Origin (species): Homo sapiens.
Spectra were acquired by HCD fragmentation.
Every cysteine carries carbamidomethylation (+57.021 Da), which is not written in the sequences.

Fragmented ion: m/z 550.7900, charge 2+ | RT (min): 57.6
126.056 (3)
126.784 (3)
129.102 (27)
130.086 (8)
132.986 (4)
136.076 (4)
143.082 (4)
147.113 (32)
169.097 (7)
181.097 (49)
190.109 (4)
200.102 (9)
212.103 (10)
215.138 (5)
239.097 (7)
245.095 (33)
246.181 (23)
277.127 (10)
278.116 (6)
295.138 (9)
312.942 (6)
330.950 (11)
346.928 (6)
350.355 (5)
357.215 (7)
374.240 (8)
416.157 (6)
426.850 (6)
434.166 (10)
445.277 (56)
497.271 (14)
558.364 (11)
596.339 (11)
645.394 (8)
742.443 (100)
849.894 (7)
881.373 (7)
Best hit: M(+15.99)PNPSLAQVK (high, 99%)
PTMs: oxidation on M1; Formula: C47H81N13O15S; Calculated monoisotopic mass: 1099.5696 Da; Share of listed intensity explained: 77%; From protein: HAUS augmin-like complex subunit 1 (HAUS1, Q96CS2); Protein positions: 245-254; Species: Homo sapiens; Residues whose order the peaks leave open: M1-P2
Peak annotations:
y1-H2O 129.102
y1-NH3 130.086
y1 147.113
b2-CH4SO 181.097
int AQ 200.102
int PN 212.103
b2 245.095
y2 246.181
b3-CH4SO 295.138
y3-NH3 357.215
y3 374.240
y4 445.277
int PSLAQ 497.271
y5 558.364
int PSLAQV 596.339
y6 645.394
y7 742.443